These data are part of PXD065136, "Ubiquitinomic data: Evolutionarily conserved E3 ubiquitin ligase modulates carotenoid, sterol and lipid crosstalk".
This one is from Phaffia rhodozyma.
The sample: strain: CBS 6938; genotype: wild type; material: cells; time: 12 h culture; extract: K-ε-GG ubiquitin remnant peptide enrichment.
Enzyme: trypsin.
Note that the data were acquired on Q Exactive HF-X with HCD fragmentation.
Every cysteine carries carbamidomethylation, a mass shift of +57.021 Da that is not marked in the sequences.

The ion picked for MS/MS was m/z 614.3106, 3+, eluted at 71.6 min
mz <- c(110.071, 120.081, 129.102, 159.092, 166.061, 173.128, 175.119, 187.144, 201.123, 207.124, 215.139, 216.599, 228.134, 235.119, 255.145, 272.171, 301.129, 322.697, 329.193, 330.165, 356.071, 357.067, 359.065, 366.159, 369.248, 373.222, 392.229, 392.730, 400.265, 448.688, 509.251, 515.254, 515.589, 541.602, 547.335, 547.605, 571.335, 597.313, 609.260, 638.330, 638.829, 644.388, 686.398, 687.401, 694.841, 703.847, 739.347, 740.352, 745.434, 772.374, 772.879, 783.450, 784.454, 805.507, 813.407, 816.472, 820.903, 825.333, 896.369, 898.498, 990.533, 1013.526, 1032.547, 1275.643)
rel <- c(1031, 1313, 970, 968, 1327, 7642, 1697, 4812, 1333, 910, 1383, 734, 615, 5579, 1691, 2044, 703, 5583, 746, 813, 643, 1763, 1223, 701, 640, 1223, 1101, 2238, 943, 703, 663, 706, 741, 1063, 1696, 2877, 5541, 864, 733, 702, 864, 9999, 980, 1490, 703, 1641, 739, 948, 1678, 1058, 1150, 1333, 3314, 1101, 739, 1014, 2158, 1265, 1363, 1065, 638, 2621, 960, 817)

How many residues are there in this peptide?
16 residues long.

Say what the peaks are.
175.119 y1 +R
272.171 y2 +P
400.265 y3 +K
547.335 y4 +F
644.388 y5 +P
322.697 y5++
745.434 y6 +T
373.222 y6++
816.472 y7 +A
1032.547 y9 +SE
1275.643 y11 +GW
638.330 y11++
703.847 y12++ +M
772.374 y13++ +H
515.254 y13+++
820.903 y14++ +P
547.605 y14+++
201.123 b2 +SI
255.145 y2-NH3
694.841 y12-H2O++
173.128 a2
207.124 int. PH-CO
235.119 int. PH
366.159 int. PHM
609.260 int. PHMGW
110.071 imm. H
120.081 imm. F
159.092 imm. W
515.589 y13+++ isotope
638.829 y11++ isotope
772.879 y13++ isotope

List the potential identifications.
  SIPHMGWSEATPFKPR: secure
Probably mixed in: TLDNPPFLGPR (2+, m/z 613.83): b2 215.139, y3 329.193, b3 330.165, y6 686.398, y7 783.450